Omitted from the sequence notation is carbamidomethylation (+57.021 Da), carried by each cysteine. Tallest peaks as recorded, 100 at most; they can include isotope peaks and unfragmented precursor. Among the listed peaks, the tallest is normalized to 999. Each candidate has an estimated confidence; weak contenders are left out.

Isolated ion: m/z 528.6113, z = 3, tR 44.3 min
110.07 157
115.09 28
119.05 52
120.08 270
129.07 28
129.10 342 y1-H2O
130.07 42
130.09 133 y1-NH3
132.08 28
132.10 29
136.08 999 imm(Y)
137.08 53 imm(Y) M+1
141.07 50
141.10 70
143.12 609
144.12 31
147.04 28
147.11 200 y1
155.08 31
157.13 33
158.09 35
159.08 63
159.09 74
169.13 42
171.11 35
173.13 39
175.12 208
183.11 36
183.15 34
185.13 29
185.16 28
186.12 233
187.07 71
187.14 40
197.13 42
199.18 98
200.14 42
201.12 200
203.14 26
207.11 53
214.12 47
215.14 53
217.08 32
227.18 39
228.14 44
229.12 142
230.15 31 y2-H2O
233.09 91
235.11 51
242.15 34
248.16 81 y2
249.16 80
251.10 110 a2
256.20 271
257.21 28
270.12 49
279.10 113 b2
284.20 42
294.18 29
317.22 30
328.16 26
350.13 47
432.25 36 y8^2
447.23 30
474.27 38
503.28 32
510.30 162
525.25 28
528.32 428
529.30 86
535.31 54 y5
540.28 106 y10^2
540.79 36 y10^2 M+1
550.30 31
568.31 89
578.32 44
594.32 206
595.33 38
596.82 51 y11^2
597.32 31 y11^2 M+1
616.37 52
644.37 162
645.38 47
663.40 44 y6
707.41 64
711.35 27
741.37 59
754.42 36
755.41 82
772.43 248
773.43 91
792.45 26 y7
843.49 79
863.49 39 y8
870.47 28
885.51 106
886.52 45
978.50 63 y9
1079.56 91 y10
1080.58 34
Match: YDLLTDAEKSSLTK, probability 99%
Molecular formula: C69H114N16O26
Theoretical neutral mass: 1582.8090 Da
Precursor mass error: +1.9 ppm
Source protein: Methyltransferase domain-containing protein (PTTT1_LOCUS10977, A0A8J9S2A7)
Protein positions: 24-37
Species: Phaeodactylum tricornutum
Order not fixed by the main ion series: Y1-D2, S10-L12

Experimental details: The biological source of the sample is Phaeodactylum tricornutum. Proteolysis was carried out with trypsin. Data acquired on Q Exactive Plus.